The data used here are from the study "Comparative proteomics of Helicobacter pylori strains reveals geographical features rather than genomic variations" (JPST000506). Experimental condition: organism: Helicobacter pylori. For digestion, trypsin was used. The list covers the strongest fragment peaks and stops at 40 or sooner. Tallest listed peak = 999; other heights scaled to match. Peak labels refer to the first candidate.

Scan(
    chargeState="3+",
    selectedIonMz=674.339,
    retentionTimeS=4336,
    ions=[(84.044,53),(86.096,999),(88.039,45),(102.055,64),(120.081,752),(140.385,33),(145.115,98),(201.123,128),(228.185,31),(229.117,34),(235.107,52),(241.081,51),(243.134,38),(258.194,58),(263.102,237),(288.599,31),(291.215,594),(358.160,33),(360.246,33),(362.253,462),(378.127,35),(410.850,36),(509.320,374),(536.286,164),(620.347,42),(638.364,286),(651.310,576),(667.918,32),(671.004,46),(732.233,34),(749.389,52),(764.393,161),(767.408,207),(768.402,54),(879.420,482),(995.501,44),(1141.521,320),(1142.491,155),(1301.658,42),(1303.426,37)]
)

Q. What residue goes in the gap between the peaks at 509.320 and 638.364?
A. The match is glutamate (E): gap 129.044, residue mass 129.043.

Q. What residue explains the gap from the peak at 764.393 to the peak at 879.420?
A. The residue mass of aspartate (D) is 115.027, which matches the gap of 115.027.

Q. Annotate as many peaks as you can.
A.
| m/z | ion |
|---|---|
| 84.044 | immonium E-H2O |
| 86.096 | immonium L/I |
| 88.039 | immonium D |
| 102.055 | immonium E |
| 120.081 | immonium F |
| 201.123 | internal-DI-CO |
| 229.117 | internal-DI |
| 235.107 | internal-DF-CO |
| 243.134 | internal-IE |
| 258.194 | b1 |
| 263.102 | internal-DF |
| 291.215 | y1 |
| 358.160 | internal-DIE |
| 362.253 | y2 |
| 378.127 | internal-DFD |
| 509.320 | y3 |
| 536.286 | b3 |
| 620.347 | y4-H2O |
| 638.364 | y4 |
| 651.310 | b4 |
| 749.389 | y5-H2O |
| 764.393 | b5 |
| 767.408 | y5 |
| 879.420 | b6 |
| 1141.521 | b8 |

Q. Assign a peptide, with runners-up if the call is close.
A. {"(itraq4)-LYDDIDFDIEEFAK(itraq4)": 0.99}

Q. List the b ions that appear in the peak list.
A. b1, b3, b4, b5, b6 and b8.

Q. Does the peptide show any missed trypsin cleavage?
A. None.

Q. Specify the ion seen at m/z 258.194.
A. m/z 258.194 is identified as b1, representing the first residue (L), charge 1+.